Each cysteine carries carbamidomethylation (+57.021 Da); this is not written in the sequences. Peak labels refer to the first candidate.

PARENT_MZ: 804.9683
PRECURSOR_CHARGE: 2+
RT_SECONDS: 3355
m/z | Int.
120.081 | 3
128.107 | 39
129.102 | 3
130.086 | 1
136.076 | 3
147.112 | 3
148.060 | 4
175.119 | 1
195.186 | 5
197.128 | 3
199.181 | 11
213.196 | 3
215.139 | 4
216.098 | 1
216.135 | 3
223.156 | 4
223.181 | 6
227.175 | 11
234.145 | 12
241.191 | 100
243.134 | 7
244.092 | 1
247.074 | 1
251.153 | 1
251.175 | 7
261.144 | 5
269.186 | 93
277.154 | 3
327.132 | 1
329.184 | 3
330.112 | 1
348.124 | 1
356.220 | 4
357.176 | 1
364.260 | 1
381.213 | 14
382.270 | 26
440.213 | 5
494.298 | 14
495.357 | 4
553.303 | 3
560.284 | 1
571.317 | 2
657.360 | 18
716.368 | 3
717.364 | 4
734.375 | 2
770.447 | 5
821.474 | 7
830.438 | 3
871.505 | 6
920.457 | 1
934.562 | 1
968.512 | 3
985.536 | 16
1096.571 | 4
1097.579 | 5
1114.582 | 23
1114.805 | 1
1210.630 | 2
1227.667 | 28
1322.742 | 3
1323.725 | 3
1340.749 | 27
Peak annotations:
imm(F)	120.081
a1	128.107
y1-H2O	129.102
y1-NH3	130.086
imm(Y)	136.076
y1	147.112
int TI-H2O	197.128
int II-CO	199.181
int TI	215.139
int NT	216.098
y2-H2O	216.135
int II	227.175
y2	234.145
a2	241.191
int LE	243.134
int EN	244.092
b2-H2O	251.175
b2	269.186
int IY	277.154
int NTI	329.184
int ILE	356.220
int LEN	357.176
b3-H2O	364.260
y3	381.213
b3	382.270
y4	494.298
b4	495.357
y5	657.360
y6	770.447
b7-H2O	821.474
b8-H2O	934.562
y8-NH3	968.512
y8	985.536
y9-H2O	1096.571
y9-H2O 13C	1097.579
y9	1114.582
y10-NH3	1210.630
y10	1227.667
y11-H2O	1322.742
y11-NH3	1323.725
y11	1340.749
Candidate: (+42.01)-LIILENTIYLFSK
Reliability: 0.60
Neutral mass: 1607.922 Da

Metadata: The sample comes from Homo sapiens. Experimental condition: strain: HepG2; material: cells; genotype: overexpression of Flag/SBP-tagged PHF2; extract: streptavidin affinity pull-down; treatment: bait: Flag/SBP-PHF2. Digestion protease: trypsin. Mass spectrometer Q Exactive, fragmentation HCD.